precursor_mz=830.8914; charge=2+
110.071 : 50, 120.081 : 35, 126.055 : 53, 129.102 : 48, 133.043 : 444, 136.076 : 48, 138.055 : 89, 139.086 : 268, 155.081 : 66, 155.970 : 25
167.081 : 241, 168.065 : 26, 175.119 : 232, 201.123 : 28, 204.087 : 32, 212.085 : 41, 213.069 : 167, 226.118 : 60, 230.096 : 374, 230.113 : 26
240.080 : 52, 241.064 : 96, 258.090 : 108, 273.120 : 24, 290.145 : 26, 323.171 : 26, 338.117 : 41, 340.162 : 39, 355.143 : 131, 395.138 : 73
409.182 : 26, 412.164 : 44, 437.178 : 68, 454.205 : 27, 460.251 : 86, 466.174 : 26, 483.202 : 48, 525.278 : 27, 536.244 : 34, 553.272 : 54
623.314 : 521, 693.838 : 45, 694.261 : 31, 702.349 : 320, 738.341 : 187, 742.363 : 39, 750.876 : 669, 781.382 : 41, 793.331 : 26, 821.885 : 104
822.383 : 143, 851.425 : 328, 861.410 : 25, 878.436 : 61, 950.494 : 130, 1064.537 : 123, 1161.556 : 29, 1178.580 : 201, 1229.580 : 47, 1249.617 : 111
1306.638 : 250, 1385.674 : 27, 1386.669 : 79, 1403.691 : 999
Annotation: 175.119: y(1) +R | 290.145: y(2) +D | 460.251: y(4) +GL | 623.314: y(5) +Y | 738.341: y(6) +D | 851.425: y(7) +L | 950.494: y(8) +V | 1064.537: y(9) +N | 1178.580: y(10) +N | 1249.617: y(11) +A | 1306.638: y(12) +G | 1403.691: y(13) +P | 702.349: y(13)²⁺ | 750.876: y(14)²⁺ +P | 258.090: b(2) +C[+57.0215]P | 355.143: b(3) +P | 412.164: b(4) +G | 483.202: b(5) +A | 273.120: y(2)-NH3 | 1161.556: y(10)-NH3 | 1385.674: y(13)-H2O | 1386.669: y(13)-NH3 | 693.838: y(13)-NH3²⁺ | 742.363: y(14)-NH3²⁺ | 240.080: b(2)-H2O | 694.261: b(7)-NH3 | 793.331: b(8)-NH3 | 133.043: a(1) | 230.096: a(2) | 821.885: precursor-H2O²⁺ | 822.383: precursor-NH3²⁺ | 155.081: PG internal | 226.118: PGA internal | 323.171: PPGA internal | 340.162: PGAN internal | 454.205: PGANN internal | 553.272: PGANNV internal | 136.076: imm Y
Possible sequences: {"C[+57.0215]PPGANNVLDYGLDR": 0.99}
Modifications: carbamidomethylation on C1 | Chemical formula: C70H109N21O24S | Precursor error: +0.4 ppm | Backbone bonds with an ion: 13 of 14 | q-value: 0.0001 | Protein's organism: Bos taurus | Measured neutral mass: 1659.768 Da

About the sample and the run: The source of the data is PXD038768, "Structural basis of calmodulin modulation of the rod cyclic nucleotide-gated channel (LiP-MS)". Sample source (organism): Bos taurus. Conditions of this sample: material: rod outer segment membranes. Cleaved with trypsin. Mass spectrometer Orbitrap Exploris 480, fragmentation HCD.